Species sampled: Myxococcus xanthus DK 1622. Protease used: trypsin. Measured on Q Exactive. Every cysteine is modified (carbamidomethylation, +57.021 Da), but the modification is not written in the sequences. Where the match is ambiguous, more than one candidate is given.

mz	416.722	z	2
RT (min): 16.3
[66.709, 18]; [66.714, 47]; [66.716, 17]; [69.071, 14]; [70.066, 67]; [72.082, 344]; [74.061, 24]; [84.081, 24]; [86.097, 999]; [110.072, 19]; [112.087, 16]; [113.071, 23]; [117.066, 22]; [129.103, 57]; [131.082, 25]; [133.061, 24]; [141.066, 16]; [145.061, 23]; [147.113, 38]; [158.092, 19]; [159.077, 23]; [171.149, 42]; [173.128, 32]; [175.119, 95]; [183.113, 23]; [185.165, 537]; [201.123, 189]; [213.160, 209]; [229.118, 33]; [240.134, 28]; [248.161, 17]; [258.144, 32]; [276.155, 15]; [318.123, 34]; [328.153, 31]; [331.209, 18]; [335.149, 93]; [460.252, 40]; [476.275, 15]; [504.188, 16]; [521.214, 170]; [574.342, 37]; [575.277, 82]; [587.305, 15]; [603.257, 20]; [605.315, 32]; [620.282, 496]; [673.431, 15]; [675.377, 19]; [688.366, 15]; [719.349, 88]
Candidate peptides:
- IVVGECR (confidence 99%)
Theoretical neutral mass: 831.4273 Da
Cleavages seen: 5 of 6
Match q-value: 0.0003
Protein: Type II/IV secretion system protein (MXAN_3107, Q1D7R3)
Protein positions: 450-456
Stretches of unproven order: G4-E5
Peak labels: y1 = 175.119 | y2 = 335.149 | y4 = 521.214 | y5 = 620.282 | y6 = 719.349 | b2 = 213.160 | y1-NH3 = 158.092 | y2-NH3 = 318.123 | y4-NH3 = 504.188 | y5-NH3 = 603.257 | a2 = 185.165 | immonium V = 72.082 | immonium L/I = 86.097 | immonium R-NH3 = 112.087